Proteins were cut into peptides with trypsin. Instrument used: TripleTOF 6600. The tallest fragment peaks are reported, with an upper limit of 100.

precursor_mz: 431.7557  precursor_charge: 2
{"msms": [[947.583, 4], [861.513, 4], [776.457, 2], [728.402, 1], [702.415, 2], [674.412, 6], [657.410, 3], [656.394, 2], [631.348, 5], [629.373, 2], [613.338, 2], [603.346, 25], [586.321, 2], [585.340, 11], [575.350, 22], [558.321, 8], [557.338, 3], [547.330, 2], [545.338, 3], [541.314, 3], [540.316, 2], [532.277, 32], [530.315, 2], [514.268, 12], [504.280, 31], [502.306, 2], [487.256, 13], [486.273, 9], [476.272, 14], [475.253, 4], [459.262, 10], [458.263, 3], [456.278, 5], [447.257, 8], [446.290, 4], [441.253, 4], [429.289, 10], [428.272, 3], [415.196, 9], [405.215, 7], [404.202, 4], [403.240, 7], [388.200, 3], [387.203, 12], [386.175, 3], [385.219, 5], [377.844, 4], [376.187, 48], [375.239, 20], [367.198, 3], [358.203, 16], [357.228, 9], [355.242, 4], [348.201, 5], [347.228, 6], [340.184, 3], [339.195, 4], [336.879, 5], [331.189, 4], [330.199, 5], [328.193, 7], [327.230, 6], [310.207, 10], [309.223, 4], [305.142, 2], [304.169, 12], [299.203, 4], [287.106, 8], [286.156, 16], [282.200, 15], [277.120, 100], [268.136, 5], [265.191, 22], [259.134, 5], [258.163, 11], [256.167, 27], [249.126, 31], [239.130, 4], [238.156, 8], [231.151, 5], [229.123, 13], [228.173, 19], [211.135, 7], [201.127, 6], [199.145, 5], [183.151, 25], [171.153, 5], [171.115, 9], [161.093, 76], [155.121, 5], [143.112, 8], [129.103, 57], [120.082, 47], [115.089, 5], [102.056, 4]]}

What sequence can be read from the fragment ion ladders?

The precursor has m/z 431.7557 and charge 2+, which gives a neutral mass of 861.497 Da.

b series, read from the N-terminus, beginning at a proton (1.007):
b2 228.173: +227.166 = tentatively K + V, order unknown
b3 375.239: +147.066 = F
b4 504.280: +129.041 = E
b5 603.346: +99.066 = V
b6 702.415: +99.069 = V
MH+ less water exceeds the last b ion by 142.08, corresponding to perhaps A + A

Partial sequence: <gap 227.166>FEVV<gap 142.08>.

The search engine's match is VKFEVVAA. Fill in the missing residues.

227.166: VK, 227.163 by calculation
142.08: AA, 142.074 by calculation
Whole peptide: calculated 861.496 Da, measured 861.497.

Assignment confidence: 0.98
Fragment matches:
imm E: 102.06
imm F: 120.08
y2: 161.09
b2: 228.17
b3-H2O: 357.23
b3: 375.24
int. FEV: 376.19
int. KFE-H2O: 387.20
int. KFE: 405.22
int. FEVV: 475.25
b4-H2O: 486.27
b4-NH3: 487.26
b4: 504.28
a5: 575.35
b5-H2O: 585.34
b5-NH3: 586.32
b5: 603.35
b6: 702.42